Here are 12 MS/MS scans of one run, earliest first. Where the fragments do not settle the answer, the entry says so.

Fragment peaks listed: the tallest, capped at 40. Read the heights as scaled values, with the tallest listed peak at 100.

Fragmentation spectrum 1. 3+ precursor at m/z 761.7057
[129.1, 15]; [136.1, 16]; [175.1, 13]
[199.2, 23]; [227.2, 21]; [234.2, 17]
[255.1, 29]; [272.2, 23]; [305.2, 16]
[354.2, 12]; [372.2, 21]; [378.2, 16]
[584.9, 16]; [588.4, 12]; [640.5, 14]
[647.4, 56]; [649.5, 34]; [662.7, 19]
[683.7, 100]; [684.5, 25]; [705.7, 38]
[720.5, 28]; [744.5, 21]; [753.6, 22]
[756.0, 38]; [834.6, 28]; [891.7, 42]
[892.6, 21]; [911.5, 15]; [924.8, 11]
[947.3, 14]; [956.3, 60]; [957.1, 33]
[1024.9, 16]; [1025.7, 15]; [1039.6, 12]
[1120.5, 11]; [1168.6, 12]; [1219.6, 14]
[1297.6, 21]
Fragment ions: 136.1: Imm-Y | 175.1: y1 | 354.2: b3-H2O | 372.2: b3 | 647.4: b11-H2O^2 | 662.7: y11^2 | 683.7: y17^3 | 720.5: y6 | 834.6: y7 | 891.7: y15^2 | 956.3: y16^2 | 1024.9: y17^2
Top candidate: SFHEDEVDRVPHNPYATLR isolated at M+1 (confidence 95%)
Bonds covered: 7 of 18; From protein: FERM domain-containing protein 4B (Frmd4b, Q920B0)

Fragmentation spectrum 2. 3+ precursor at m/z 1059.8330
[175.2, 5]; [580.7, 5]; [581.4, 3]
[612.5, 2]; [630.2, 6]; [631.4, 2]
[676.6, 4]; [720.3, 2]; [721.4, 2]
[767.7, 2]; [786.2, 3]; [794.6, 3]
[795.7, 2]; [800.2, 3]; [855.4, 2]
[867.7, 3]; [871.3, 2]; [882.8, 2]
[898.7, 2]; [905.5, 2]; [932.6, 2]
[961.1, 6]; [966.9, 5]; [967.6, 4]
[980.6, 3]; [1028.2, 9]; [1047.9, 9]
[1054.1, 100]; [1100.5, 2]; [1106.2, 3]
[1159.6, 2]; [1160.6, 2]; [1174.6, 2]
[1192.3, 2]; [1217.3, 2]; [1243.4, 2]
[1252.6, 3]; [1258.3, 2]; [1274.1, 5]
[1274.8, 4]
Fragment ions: 175.2: y1 | 630.2: y5 | 631.4: y5+i | 794.6: y14^2 | 800.2: y21^3 | 966.9: y25^3 | 1028.2: y18^2 | 1274.1: b22^2
Top candidate: YDEELEGERPHSFRLEQGGMADGLRER isolated at M+1 (confidence 60%)

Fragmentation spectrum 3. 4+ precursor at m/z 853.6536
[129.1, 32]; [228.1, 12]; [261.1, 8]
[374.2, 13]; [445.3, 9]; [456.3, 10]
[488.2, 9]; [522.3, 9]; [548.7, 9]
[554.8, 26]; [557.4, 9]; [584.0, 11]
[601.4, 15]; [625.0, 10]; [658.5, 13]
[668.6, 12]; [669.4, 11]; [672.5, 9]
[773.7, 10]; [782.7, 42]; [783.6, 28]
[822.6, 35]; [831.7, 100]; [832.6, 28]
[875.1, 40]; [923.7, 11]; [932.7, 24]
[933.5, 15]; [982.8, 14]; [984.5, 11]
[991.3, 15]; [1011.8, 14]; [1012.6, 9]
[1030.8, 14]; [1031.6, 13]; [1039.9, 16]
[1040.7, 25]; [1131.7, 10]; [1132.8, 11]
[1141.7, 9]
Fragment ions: 228.1: b2 | 456.3: y4 | 488.2: b4 | 557.4: y5 or b11-H2O^2 | 601.4: b5 | 625.0: y11^2 | 672.5: b6 | 782.7: y16-H3PO4^2 or y15^2 | 875.1: y17^2 | 932.7: y18^2 | 982.8: y19^2 | 984.5: y9 | 1011.8: y20^2 | 1039.9: y21^2
Top candidate: KVPYLASSPSTSDGGTDSPGTASPS[+79.9663]PTKTTPSPR (confidence 75%) or KVPYLASSPSTSDGGTDSPGTAS[+79.9663]PSPTKTTPSPR (confidence 15%)
The site of the modification is ambiguous.
From protein: BTB/POZ domain-containing protein KCTD3 (Kctd3, Q8BFX3)

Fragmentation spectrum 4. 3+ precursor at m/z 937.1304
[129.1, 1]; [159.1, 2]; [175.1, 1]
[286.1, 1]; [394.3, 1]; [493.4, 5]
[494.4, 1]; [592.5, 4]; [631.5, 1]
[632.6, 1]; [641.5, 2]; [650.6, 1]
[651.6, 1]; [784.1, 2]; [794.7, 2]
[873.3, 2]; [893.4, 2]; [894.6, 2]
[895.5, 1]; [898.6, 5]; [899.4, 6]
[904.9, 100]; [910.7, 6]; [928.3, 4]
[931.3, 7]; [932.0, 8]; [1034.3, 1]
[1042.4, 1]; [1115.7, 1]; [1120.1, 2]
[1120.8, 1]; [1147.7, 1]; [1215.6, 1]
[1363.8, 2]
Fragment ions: 493.4: y9^2 | 592.5: y11-H3PO4^2 | 928.3: y18-H3PO4^2 | 931.3: precursor-H2O^3
Top candidate: RISHSLYSGIEGLDES[+79.9663]PTRNAALSR (confidence 80%)

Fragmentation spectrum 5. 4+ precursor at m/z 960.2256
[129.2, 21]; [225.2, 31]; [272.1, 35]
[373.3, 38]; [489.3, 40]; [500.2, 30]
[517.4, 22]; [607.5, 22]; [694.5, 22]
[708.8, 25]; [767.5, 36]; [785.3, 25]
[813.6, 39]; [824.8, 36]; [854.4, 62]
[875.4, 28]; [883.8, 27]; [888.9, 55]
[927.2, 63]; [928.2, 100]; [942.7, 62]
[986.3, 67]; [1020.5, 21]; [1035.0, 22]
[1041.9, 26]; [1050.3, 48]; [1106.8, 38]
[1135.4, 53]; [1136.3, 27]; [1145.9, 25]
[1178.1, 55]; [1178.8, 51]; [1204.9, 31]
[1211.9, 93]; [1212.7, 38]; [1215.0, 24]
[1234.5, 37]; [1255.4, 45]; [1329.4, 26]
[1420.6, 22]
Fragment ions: 225.2: b2 | 500.2: y5-NH3 | 517.4: y5 | 694.5: y20-H2O^3 | 708.8: b13^2 | 767.5: y7 | 813.6: b15^2 | 854.4: y8 | 942.7: y18^2 | 986.3: y19^2 | 1041.9: y20-NH3^2 | 1050.3: y20^2 | 1106.8: y21^2 | 1211.9: y23^2 | 1255.4: y24^2
Top candidate: SHPSLSTTNQQM[+15.9949]SPIIQSGSSKPSPIYISSYSSPAR isolated at M+1 (confidence 80%)

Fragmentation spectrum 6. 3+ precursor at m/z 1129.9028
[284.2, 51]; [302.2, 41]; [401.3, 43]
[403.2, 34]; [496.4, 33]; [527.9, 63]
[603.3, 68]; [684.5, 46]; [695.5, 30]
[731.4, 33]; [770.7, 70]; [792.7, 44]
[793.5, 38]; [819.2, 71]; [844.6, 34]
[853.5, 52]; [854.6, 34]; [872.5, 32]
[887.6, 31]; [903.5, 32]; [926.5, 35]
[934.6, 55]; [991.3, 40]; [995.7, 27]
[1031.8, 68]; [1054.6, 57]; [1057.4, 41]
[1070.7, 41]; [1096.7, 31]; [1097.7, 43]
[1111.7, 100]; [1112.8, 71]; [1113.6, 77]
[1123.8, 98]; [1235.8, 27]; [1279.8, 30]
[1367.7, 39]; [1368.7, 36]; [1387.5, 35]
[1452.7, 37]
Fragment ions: 284.2: b6^2 | 527.9: y9^2 | 603.3: y5 | 684.5: y12^2 | 695.5: b7 | 731.4: y6 | 844.6: y7 | 853.5: b9 | 854.6: b9+i | 1054.6: y9 | 1070.7: y20^2 | 1123.8: precursor-H2O^3 | 1367.7: y12 | 1368.7: y12+i
Top candidate: HSGTSPQASPALLTEEGSPTAPTDPILKPEETK isolated at M+1 (confidence 90%)
Bonds covered: 9 of 32; From protein: Serine/threonine-protein kinase LMTK2 (Lmtk2, Q3TYD6)

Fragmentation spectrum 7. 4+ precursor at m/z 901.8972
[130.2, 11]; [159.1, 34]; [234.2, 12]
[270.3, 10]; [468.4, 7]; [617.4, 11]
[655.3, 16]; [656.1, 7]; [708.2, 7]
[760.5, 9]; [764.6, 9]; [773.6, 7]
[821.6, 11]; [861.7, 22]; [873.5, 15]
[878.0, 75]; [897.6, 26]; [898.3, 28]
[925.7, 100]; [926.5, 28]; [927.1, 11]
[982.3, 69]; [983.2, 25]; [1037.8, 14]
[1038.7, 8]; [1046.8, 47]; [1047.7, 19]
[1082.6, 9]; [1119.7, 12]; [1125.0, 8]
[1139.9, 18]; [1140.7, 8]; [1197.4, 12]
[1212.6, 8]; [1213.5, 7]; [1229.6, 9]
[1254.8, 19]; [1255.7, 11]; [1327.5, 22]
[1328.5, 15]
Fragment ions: 130.2: y1-NH3 | 159.1: Imm-W | 234.2: y2 | 270.3: b2 | 617.4: y18^3 | 655.3: y19^3 or b11-H2O^2 | 764.6: y14^2 | 821.6: y7 | 861.7: y16^2 | 925.7: y18^2 | 982.3: y19^2 | 1046.8: y20^2 | 1082.6: y9 | 1125.0: b30^3 | 1139.9: y21^2 or b20^2 | 1197.4: y22^2 | 1212.6: b10 | 1213.5: b10+i | 1229.6: b11-H3PO4 | 1254.8: y23^2 | 1327.5: b11 or y12
Top candidate: RLS[+79.9663]ENNCSLDDWEIGAGHLSSSAFNSEKNESK (confidence 60%) or RLSENNCS[+79.9663]LDDWEIGAGHLSSSAFNSEKNESK (confidence 25%)
The site of the modification is ambiguous.
From protein: LIM domain and actin-binding protein 1 (Lima1, Q9ERG0)

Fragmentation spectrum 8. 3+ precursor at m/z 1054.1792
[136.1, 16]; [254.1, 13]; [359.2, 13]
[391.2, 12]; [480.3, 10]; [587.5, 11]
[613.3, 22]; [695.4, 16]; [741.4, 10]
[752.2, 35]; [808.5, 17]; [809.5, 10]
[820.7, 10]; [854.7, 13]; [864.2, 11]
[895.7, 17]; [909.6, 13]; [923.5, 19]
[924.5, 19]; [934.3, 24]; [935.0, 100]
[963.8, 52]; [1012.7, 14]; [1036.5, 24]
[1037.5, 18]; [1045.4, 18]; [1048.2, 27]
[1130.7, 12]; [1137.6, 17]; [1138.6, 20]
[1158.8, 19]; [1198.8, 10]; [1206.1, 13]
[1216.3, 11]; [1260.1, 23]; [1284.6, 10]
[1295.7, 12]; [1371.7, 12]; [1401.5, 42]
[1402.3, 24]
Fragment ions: 254.1: b3-H2O | 359.2: b4 | 391.2: y3 | 752.2: y14^2 | 864.2: y24^3 | 895.7: y17^2 | 963.8: y27^3 | 1048.2: precursor-H2O^3 | 1158.8: y21^2 | 1198.8: b23^2 | 1216.3: y22^2 | 1260.1: y23^2 | 1284.6: b25^2 | 1401.5: y26^2 or y13
Top candidate: ASLSPDASDFEHITADTPSRPLSATSNPFK isolated at M+1 (confidence 70%)

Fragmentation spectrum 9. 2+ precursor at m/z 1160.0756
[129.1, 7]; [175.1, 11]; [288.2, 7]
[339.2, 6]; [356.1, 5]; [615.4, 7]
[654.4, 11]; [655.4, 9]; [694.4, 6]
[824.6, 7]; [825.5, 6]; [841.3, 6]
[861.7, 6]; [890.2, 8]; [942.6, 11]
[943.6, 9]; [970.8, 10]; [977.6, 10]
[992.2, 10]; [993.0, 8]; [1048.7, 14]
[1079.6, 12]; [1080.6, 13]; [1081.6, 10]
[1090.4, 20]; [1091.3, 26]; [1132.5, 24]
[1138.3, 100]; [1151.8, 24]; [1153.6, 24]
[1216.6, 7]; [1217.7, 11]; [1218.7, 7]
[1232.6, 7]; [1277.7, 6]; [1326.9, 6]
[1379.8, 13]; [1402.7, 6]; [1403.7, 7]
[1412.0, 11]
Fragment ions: 175.1: y1 | 339.2: b3-NH3 | 356.1: b3 | 694.4: b7 | 861.7: y14^2 | 890.2: y15^2 | 977.6: y8 | 1216.6: y10-H2O | 1217.7: y10-NH3 | 1218.7: y10-NH3+i
Top candidate: QVQALGPQMMEKPLYWGADR isolated at M+1 (confidence 80%)

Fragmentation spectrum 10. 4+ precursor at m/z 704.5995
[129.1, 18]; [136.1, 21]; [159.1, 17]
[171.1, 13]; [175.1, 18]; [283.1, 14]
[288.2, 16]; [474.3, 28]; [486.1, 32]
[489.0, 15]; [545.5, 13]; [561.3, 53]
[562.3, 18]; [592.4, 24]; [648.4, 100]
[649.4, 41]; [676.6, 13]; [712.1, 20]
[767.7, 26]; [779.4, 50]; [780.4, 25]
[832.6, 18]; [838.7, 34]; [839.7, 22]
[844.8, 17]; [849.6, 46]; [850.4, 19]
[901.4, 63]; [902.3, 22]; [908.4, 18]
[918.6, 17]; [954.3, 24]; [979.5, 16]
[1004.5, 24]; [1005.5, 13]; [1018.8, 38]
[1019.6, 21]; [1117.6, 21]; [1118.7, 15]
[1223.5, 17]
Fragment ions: 136.1: Imm-Y | 159.1: Imm-W | 171.1: b2 | 175.1: y1 | 288.2: y2 | 474.3: y3 | 561.3: y4 | 562.3: y4+i | 648.4: y5 | 649.4: y5+i | 676.6: y11^2 | 712.1: y12^2 | 779.4: y6 | 780.4: y6+i | 844.8: y21^3 or b15-H2O^2 | 849.6: y14^2 | 901.4: y23^3 | 908.4: y7 | 918.6: b16^2 | 954.3: b17^2 | 979.5: y8 | 1004.5: b9 | 1005.5: b9+i | 1018.8: b18^2 | 1117.6: b10 | 1118.7: b10+i | 1223.5: y10
Top candidate: LGLQDGKEYLFQAKDEAEMSSWLR isolated at M+1 (confidence 90%)
Bonds covered: 15 of 23; From protein: Spectrin beta chain (Sptbn2, Q68FG2)

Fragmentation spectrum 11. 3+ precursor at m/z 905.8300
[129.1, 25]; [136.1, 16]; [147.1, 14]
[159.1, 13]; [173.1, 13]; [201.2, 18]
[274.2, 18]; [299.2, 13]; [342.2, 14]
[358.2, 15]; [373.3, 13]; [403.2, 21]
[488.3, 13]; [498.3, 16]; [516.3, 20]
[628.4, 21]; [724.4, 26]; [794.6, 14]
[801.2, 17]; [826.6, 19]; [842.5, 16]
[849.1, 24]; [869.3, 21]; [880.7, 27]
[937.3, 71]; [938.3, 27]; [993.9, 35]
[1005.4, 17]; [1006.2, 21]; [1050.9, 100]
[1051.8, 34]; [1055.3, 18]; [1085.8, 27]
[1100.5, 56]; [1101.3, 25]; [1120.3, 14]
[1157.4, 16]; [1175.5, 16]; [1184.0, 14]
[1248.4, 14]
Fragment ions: 129.1: y1-H2O | 136.1: Imm-Y | 147.1: y1 | 159.1: b2 | 274.2: b3 | 373.3: y3 | 403.2: b4 | 488.3: a5 | 498.3: b5-H2O | 516.3: b5 | 801.2: y14^2 | 842.5: b8 | 937.3: y17^2 | 993.9: y18^2 | 1050.9: y19^2 | 1100.5: y20^2
Top candidate: TGDELVNINGTPLYGSRQEALILIK isolated at M+1 (confidence 75%) or TGDELVNIN[+0.9840]GTPLYGSRQEALILIK (confidence 10%)
The 1 Da shift has two readings: isotope or deamidation.
From protein: Protein Shroom4 (Shroom4, Q1W617)

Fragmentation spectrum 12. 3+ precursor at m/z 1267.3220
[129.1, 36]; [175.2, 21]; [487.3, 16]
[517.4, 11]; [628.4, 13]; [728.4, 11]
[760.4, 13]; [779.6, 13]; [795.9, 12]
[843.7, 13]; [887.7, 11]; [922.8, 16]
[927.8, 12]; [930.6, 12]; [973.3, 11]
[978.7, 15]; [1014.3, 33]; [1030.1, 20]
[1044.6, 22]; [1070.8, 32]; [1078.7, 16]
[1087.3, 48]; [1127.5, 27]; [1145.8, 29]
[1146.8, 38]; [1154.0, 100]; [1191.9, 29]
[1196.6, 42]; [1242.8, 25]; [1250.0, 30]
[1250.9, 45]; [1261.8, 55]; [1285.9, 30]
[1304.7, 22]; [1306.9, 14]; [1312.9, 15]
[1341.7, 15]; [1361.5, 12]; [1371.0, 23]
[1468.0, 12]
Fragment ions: 175.2: y1 | 487.3: y4 | 728.4: y6 | 843.7: y7 | 922.8: y16^2 | 930.6: y8 | 1014.3: b19^2 | 1030.1: y18^2 | 1044.6: y9 | 1070.8: b20^2 | 1127.5: b21^2 | 1154.0: y31^3 | 1196.6: y32^3 | 1304.7: y11 | 1361.5: y24^2
Top candidate: IVKPN[+0.9840]GEKPDEFESGISQALLELEMNSDLKAQLR (confidence 35%) or IVKPNGEKPDEFESGISQ[+0.9840]ALLELEMNSDLKAQLR (confidence 30%) or IVKPNGEKPDEFESGISQALLELEMNSDLKAQLR isolated at M+1 (confidence 10%)

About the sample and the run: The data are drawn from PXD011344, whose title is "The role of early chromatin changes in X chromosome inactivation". The material is from Mus musculus. The sample: strain: TX1072 female embryonic stem cell line or derived clone; material: embryonic stem cell nuclear extract; extract: anti-FLAG immunoprecipitation, on-bead digest. The digest was prepared with trypsin. Spectra were acquired by HCD fragmentation; the instrument was Orbitrap Fusion. MS2 resolution: low (0.5 m/z tolerance).